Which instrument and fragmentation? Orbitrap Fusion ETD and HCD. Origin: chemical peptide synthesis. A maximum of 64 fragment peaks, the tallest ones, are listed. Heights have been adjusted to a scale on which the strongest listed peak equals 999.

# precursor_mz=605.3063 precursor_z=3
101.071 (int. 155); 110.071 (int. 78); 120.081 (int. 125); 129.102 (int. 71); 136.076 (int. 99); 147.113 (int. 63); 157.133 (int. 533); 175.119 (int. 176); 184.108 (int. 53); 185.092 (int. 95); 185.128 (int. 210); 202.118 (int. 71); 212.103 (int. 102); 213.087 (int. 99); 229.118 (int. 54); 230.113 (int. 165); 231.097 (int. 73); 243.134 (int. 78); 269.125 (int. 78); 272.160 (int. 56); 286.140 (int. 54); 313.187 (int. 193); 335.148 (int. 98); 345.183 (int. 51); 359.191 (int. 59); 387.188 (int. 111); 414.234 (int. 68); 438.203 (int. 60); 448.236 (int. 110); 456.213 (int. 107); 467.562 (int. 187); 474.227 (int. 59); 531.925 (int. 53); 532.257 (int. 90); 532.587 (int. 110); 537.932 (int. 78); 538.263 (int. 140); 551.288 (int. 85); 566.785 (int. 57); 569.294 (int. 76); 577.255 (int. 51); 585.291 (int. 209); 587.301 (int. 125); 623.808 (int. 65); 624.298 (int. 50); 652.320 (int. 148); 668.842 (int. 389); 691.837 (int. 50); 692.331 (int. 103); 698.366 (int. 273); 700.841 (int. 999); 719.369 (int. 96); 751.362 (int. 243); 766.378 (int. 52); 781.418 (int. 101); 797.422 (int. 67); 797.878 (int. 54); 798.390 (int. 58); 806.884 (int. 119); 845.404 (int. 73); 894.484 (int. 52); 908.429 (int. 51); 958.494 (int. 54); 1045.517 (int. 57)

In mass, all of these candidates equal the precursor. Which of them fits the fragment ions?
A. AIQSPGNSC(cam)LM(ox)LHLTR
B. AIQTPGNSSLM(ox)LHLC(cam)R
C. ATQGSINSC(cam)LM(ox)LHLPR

B
Compare the matched b and y ions: 4 for A, 16 for B and 1 for C.

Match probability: 99%
Peaks accounted for:
y12²⁺	700.841
a2	157.133
y12-CH4SO²⁺	668.842
y5	698.366
y13²⁺	751.362
b2	185.128
y4	585.291
b3	313.187
y1	175.119
internal QT	230.113
imm Q	101.071
y11²⁺	652.320
y14-NH3²⁺	806.884
y3	448.236
y12-NH3²⁺	692.331
internal QT-H2O	212.103
y6-CH4SO	781.418
y2	335.148
y13-CH4SO²⁺	719.369
b6-NH3	551.288
internal PGN	269.125
imm H	110.071
y6	845.404
internal QT-CO	202.118
b4	414.234
y10²⁺	623.808
y9²⁺	566.785
y8	1045.517
y7	958.494
y7-CH4SO	894.484
y12-H2O²⁺	691.837